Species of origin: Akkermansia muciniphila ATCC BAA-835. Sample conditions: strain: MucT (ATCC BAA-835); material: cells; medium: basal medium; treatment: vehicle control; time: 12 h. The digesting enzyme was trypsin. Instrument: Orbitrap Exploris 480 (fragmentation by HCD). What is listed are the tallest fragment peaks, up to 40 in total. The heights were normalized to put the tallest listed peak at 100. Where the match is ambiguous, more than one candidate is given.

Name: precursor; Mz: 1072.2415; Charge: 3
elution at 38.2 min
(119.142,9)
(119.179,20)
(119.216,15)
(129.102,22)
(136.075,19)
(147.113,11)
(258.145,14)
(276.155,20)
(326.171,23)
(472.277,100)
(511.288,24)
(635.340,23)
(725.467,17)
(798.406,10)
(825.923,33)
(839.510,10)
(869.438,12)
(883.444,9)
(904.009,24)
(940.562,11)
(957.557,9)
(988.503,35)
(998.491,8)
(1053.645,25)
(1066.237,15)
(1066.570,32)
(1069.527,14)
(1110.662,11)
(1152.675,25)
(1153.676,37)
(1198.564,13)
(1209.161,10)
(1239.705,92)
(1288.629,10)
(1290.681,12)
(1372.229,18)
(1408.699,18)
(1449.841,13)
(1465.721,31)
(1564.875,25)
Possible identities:
* SLLGRVVNTLGEPIDGKGPIEAEAYYPVEK (confidence 99%)
Formula: C145H232N36O46
Precursor error: +3.3 ppm
Explained intensity: 86%
Backbone bonds with an ion: 19 of 29
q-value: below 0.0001
Protein match: ATP synthase subunit alpha (atpA, B2UNX6)
Protein's organism: Akkermansia muciniphila
Precursor neutral mass: 3213.703 Da
Annotated peaks: {"129.102": "y(1)-H2O", "136.075": "imm(Y)", "147.113": "y(1)", "258.145": "y(2)-H2O", "276.155": "y(2)", "326.171": "int. PID", "472.277": "y(4)", "511.288": "int. PIDGK", "635.340": "y(5)", "725.467": "b(7)", "798.406": "y(6)", "825.923": "y(15)^2", "839.510": "b(8)", "869.438": "y(7)", "883.444": "y(16)^2", "904.009": "b(18)^2", "940.562": "b(9)", "988.503": "y(18)^2", "998.491": "y(8)", "1053.645": "b(10)", "1066.237": "prec-H2O^3", "1066.570": "prec-NH3^3", "1069.527": "y(9)", "1110.662": "b(11)", "1198.564": "y(10)", "1209.161": "b(24)^2", "1239.705": "b(12)", "1290.681": "b(25)^2", "1372.229": "b(26)^2", "1408.699": "y(12)", "1449.841": "b(14)", "1465.721": "y(13)", "1564.875": "b(15)"}